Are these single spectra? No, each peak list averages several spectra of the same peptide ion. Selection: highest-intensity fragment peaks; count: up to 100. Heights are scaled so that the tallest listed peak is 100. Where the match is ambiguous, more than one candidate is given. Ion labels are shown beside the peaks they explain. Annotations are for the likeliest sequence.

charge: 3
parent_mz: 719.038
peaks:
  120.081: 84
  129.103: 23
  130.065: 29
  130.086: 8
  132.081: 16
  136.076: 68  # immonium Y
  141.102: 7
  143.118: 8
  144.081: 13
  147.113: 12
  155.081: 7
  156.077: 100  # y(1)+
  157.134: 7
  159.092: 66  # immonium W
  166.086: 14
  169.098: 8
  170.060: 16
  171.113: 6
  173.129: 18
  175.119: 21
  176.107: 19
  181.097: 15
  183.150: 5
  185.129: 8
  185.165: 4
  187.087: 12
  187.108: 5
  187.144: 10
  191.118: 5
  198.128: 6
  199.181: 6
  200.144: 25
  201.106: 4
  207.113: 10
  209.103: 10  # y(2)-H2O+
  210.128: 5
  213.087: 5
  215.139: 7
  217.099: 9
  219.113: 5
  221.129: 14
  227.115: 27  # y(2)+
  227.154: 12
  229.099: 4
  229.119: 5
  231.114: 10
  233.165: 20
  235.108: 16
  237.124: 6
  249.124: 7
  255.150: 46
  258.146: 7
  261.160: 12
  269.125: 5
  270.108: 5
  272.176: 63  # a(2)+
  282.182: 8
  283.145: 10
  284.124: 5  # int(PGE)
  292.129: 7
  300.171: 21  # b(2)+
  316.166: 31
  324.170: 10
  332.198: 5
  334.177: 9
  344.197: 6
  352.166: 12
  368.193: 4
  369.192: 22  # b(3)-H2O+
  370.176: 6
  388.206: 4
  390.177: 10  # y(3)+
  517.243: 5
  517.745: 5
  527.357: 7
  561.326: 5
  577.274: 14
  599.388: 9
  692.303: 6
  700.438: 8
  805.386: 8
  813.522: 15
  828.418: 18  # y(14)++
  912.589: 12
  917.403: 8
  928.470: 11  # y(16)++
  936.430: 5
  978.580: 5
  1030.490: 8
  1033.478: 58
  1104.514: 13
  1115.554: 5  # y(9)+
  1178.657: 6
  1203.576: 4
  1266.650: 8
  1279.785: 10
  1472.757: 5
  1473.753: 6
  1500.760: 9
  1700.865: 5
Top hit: WLSLPGETRPLILC[+57.0215]EYAH [probable]
PTMs: carbamidomethylation on C14
Chemical formula: C99H151N25O27S
Protein: Beta-galactosidase (lacZ, P00722)
Position in protein: 524-541
Protein's organism: Escherichia coli
Stretches of unproven order: W1-L2, S3-L4, P5-R9, P10-E15

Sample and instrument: Sampled organism(s): Escherichia coli. Peptide fragmentation: HCD.